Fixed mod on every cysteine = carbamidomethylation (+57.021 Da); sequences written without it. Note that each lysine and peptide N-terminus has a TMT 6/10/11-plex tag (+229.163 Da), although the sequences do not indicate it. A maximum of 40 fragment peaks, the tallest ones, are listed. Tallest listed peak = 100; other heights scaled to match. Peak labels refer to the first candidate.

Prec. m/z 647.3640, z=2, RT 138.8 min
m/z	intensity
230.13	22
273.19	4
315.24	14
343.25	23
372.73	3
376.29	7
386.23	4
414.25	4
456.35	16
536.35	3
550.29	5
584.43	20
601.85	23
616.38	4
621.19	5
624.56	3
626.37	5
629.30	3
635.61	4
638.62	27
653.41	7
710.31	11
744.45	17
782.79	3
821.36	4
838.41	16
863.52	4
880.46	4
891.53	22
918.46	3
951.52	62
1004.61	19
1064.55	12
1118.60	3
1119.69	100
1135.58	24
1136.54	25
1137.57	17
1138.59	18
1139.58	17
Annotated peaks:
- b7, 1119.69
- y7, 951.52
- p-H2O++, 638.62
- b1, 343.25
- b5, 891.53
- b3, 584.43
- b6, 1004.61
- b4, 744.45
- b2, 456.35
- y6, 838.41
- a1, 315.24
- y5, 710.31
- y4, 550.29
- y6-NH3, 821.36
- y2-NH3, 273.19
- a5, 863.52
- y3-NH3, 386.23
Leading candidate: ILQCFLDR, very strong
Calculated monoisotopic mass: 1292.7114 Da
Matched intensity: 63%
Bonds covered: 7 of 7
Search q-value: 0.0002
Species: Homo sapiens
Residues whose order the peaks leave open: none

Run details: The origin of the sample is Homo sapiens. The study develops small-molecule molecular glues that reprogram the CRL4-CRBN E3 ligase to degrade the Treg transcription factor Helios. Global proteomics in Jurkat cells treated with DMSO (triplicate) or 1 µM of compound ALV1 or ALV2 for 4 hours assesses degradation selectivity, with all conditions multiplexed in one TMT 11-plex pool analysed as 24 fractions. Recorded for this sample: run type: fraction series; strain: Jurkat; material: cells; health: T-cell acute lymphoblastic leukemia cell line; time: 4 hours; tmt channels: vehicle (DMSO) x3, ALV1 1 µM, ALV2 1 µM; fraction: 3. The proteins were cleaved with trypsin. Spectra were acquired by CID fragmentation; the instrument was Orbitrap Fusion Lumos. Low-resolution MS/MS; allow 0.5 m/z on fragment masses.